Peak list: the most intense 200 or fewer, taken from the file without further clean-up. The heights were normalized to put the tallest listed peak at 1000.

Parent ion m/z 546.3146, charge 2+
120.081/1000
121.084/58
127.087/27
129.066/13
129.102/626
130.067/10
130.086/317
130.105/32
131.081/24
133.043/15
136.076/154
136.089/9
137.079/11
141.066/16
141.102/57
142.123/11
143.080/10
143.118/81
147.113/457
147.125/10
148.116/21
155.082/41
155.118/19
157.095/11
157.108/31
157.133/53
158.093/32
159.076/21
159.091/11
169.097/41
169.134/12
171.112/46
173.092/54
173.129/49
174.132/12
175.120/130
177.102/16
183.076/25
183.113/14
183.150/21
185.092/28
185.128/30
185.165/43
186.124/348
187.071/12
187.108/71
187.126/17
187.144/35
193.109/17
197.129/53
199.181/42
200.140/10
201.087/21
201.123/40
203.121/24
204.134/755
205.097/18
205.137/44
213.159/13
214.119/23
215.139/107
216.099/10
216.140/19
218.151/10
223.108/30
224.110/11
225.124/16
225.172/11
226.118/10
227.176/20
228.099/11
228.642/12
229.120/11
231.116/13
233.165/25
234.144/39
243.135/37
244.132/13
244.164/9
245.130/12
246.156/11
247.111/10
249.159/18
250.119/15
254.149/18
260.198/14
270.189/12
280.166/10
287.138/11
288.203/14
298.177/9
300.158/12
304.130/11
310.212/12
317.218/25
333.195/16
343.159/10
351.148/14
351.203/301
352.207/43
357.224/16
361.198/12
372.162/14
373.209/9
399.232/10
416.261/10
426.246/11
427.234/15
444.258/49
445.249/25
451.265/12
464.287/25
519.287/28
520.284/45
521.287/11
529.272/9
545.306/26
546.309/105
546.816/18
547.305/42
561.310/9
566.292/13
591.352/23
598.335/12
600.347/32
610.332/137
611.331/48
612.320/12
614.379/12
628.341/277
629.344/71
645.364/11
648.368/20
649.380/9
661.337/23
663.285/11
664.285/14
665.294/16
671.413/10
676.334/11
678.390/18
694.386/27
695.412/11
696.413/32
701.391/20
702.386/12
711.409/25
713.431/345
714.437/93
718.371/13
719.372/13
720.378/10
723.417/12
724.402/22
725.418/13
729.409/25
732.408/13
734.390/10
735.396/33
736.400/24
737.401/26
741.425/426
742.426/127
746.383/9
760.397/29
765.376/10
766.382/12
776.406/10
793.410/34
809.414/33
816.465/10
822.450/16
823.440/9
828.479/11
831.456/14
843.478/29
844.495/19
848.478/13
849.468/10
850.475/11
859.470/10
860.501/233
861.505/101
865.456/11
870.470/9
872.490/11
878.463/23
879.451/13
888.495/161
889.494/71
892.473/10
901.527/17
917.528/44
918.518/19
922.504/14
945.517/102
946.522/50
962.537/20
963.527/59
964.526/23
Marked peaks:
- y_1 +K, 147.113
- y_2 +G, 204.134
- y_3 +F, 351.203
- y_4 +L, 464.287
- y_6 +PS, 648.368
- b_2 +RL, 270.189
- b_3 +S, 357.224
- b_4 +S, 444.258
- b_6 +PS, 628.341
- b_7 +L, 741.425
- b_8 +F, 888.495
- b_9 +G, 945.517
- y_1-H2O, 129.102
- y_1-NH3, 130.086
- y_2-H2O, 186.124
- y_2-NH3, 187.108
- y_3-H2O, 333.195
- y_7-NH3, 718.371
- b_4-H2O, 426.246
- b_4-NH3, 427.234
- b_6-H2O, 610.332
- b_7-H2O, 723.417
- b_7-NH3, 724.402
- a_4, 416.261
- a_6, 600.347
- a_7, 713.431
- a_8, 860.501
- int. LS-CO, 173.129
- int. FG-CO, 177.102
- int. LS-H2O, 183.113
- int. SP, 185.092
- int. LS, 201.123
- int. FG, 205.097
- int. PSL-H2O, 280.166
- int. PSL, 298.177
- imm. F, 120.081
- imm. F 13C, 121.084
- y_1-H2O 13C, 130.105
- y_1 13C, 148.116
- int. LS-CO 13C, 174.132
- y_2-H2O 13C, 187.126
- y_2 13C, 205.137
- y_3 13C, 352.207
- b_6-H2O 13C, 611.331
- b_6 13C, 629.344
- a_7 13C, 714.437
- b_7 13C, 742.426
- a_8 13C, 861.505
- b_8 13C, 889.494
- b_9 13C, 946.522
Shortlist:
1. RLSSPSLFGK: almost certain
Modifications: none
Elemental formula: C49H82N14O14
Calculated mass: 1090.6135 Da
Error: +1.1 ppm
Backbone bonds with an ion: 7 of 9
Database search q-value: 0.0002
From protein: alpha-glucosidase (SI, A0A8V0X7U5)
Species: Gallus gallus
Precursor neutral mass: 1090.615 Da
Order not shown by the fragments: R1-L2, P5-S6

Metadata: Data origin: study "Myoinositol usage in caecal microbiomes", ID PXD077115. This sample is of Gallus gallus origin. The digest was prepared with trypsin. Tandem mass spectra were obtained on Q Exactive HF by means of HCD fragmentation.